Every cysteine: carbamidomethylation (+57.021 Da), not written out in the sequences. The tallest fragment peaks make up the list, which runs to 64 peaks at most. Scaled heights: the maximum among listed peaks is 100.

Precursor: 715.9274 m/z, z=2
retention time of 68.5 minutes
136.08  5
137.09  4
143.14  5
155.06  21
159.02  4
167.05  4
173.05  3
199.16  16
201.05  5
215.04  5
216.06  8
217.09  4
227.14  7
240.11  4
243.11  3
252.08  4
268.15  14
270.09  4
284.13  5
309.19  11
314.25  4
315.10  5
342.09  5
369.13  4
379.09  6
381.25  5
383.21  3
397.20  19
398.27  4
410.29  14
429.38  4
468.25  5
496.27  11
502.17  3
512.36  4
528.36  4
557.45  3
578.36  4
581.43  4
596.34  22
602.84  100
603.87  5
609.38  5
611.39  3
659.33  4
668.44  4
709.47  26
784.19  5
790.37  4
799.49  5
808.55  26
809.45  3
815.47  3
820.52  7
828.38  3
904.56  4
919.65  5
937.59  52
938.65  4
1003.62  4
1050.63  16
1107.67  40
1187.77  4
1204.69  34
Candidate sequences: {"LLPGIEVLWTGPK(+8)": "high"}
Theoretical neutral mass: 1429.8424 Da; Matched intensity: 65%; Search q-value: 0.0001; Measured neutral mass: 1429.840 Da; Residues the ladder does not order: none
What each peak is: 155.06 [y1], 159.02 [W immonium], 199.16 [a2], 227.14 [b2], 252.08 [y2], 309.19 [y3], 381.25 [b4], 410.29 [y4], 578.36 [y5-H2O], 596.34 [y5], 602.84 [y11++], 709.47 [y6], 808.55 [y7], 809.45 [y7 isotope], 937.59 [y8], 938.65 [y8 isotope], 1003.62 [b9-H2O], 1050.63 [y9], 1107.67 [y10], 1187.77 [y11-NH3], 1204.69 [y11]

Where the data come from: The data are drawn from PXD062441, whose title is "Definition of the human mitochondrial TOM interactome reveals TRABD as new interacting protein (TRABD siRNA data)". Organism: Homo sapiens. Sample conditions: strain: HEK293 Flp-In T-REx; material: whole cell lysate; medium: SILAC DMEM high glucose with 10% dialyzed FBS; time: 72 h after siRNA transfection; silac mix: TRABD siRNA versus non-targeting siRNA. Proteins were subjected to digestion with trypsin. Peptides were fragmented with HCD and the spectra were recorded on Orbitrap Ascend. Fragment m/z values are accurate only to about 0.5.